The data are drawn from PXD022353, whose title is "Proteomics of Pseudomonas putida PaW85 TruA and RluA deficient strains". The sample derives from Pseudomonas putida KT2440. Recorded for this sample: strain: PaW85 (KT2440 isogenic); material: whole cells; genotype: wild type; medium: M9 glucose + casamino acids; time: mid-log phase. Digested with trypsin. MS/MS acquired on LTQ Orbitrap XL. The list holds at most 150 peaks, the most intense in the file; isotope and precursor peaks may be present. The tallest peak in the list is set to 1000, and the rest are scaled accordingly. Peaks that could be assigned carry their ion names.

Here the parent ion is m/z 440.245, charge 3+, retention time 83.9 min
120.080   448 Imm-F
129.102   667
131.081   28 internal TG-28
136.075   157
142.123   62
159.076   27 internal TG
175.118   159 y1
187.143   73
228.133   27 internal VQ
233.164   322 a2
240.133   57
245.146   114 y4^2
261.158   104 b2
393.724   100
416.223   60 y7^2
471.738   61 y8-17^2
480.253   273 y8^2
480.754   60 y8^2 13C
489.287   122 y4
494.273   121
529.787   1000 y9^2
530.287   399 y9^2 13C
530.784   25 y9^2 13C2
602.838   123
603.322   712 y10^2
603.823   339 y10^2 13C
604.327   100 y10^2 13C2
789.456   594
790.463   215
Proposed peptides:
- IFVQNIDTGRR	0.99
PTMs: none
Intensity explained: 67%
Cleavages seen: 6 of 10
Protein's organism: Pseudomonas putida